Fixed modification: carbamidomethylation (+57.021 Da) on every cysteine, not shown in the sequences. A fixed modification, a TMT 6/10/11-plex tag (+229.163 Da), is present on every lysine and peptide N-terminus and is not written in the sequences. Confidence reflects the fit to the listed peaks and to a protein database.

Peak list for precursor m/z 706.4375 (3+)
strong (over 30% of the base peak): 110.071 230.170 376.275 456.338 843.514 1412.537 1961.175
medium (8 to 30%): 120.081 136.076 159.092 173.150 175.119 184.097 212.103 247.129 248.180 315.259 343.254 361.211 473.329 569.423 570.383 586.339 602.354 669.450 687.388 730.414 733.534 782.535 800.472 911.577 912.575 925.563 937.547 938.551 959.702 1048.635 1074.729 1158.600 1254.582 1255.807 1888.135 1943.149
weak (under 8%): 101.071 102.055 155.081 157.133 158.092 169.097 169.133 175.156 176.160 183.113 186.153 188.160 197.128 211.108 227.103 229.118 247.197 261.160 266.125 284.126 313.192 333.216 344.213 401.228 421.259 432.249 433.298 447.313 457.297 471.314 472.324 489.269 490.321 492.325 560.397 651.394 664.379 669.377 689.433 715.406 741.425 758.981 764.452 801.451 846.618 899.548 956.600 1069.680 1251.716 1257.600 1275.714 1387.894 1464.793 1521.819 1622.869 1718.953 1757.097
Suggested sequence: MAGLQALEDIIKK [highly likely]
Calculated mass: 2116.2898 Da
Precursor error: +0.4 ppm
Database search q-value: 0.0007
From protein: HEAT repeat-containing protein 5B (HEATR5B, Q9P2D3)
Protein's organism: Homo sapiens
Measured neutral mass: 2116.291 Da
Stretches of unproven order: L7-E8
Annotation:
mz,ion
376.275,y1 +K
733.534,y2 +K
846.618,y3 +I
959.702,y4 +I
1074.729,y5 +D
1387.894,y8 +ALE
1757.097,y12
361.211,b1 +M
432.249,b2 +A
489.269,b3 +G
602.354,b4 +L
730.414,b5 +Q
801.451,b6 +A
1158.600,b9 +LED
333.216,a1
101.071,imm Q
102.055,imm E
230.170,cleaved tag

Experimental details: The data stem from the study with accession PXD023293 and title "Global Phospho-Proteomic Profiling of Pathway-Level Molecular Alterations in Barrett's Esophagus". The analysed material came from Homo sapiens. The protease here was trypsin. The data come from Q Exactive HF-X. Fragment peaks have been charge-reduced to 1+ wherever their charge could be determined.